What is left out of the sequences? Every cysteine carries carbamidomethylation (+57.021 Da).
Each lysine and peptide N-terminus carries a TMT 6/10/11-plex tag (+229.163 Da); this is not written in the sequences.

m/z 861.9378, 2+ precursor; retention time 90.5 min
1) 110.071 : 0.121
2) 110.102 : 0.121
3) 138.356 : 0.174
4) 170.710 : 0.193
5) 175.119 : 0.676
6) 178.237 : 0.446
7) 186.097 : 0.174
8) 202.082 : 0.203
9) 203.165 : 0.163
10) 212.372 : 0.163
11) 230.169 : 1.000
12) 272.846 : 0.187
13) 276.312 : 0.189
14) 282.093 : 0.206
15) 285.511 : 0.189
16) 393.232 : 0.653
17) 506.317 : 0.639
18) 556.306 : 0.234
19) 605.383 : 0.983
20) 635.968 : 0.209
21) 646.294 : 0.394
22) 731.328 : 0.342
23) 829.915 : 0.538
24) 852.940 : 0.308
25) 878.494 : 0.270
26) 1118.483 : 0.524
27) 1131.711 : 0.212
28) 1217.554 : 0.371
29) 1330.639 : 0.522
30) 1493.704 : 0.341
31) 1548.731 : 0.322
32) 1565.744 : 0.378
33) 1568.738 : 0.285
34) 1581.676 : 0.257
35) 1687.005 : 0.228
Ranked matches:
1. YLVICNPSEQDR 99%
PTMs: only the fixed ones | Elemental formula: C71[13C]4H120N19[15N]O24S | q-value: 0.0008 | Source protein: Alpha-mannosidase (MAN2A1, A0ABI7Y408) | Residues: 650-661 | Neutral mass: 1721.861 Da
Marked peaks: y1 175.119 | whole tag 230.169 | b1 393.232 | b2 506.317 | b3 605.383 | y6 731.328 | b5 878.494 | y9 1118.483 | y10 1217.554 | y11 1330.639

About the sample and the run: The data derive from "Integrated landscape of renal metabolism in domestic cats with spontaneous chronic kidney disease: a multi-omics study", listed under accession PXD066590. Material from Felis catus was analysed. Peptides were generated by digestion with trypsin. Data acquired on Orbitrap Fusion Lumos.